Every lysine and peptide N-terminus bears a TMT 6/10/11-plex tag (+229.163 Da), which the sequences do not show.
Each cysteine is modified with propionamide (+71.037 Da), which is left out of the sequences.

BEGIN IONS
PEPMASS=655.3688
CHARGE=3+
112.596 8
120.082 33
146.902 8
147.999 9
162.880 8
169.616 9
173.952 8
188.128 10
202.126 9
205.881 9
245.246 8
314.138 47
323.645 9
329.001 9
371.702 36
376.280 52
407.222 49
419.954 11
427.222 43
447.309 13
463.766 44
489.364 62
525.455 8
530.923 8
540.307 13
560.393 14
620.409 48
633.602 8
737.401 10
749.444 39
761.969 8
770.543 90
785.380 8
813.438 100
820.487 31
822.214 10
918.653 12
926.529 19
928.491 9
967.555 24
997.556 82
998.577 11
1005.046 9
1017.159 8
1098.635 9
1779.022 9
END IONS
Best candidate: SNDPVALAFAEMLK
Chance of being right: 99%
Runners-up: -
Modifications: only the fixed ones
Formula: C83[13C]8H148N18[15N]2O25S
Mass error: -0.4 ppm
Matched intensity: 45%
Bonds covered: 8 of 13
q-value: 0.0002
Observed mass: 1963.085 Da
Peak annotations:
- y1+, 376.280
- y2+, 489.364
- y3+, 620.409
- y4+, 749.444
- y5+, 820.487
- y6+, 967.555
- b6+, 813.438
- b7+, 926.529
- b8+, 997.556
- immonium F, 120.082

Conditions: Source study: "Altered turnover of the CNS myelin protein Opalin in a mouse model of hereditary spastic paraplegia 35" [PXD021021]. Organism: Mus musculus. The study asks how loss of fatty acid 2-hydroxylase (FA2H), the cause of spastic paraplegia 35, changes the protein make-up of central nervous system myelin. Brain myelin from wild-type and FA2H knockout mice aged 6, 13 and 17 months was compared by TMT-labelled quantitative proteomics. Sample conditions: material: brain myelin; mixed conditions: wild type and FA2H knockout at 6, 13 and 17 months. Digested with trypsin. Instrument | LTQ Orbitrap Velos. Peaks come from MaxQuant's processed lists, in which most multiply charged fragments are given as 1+.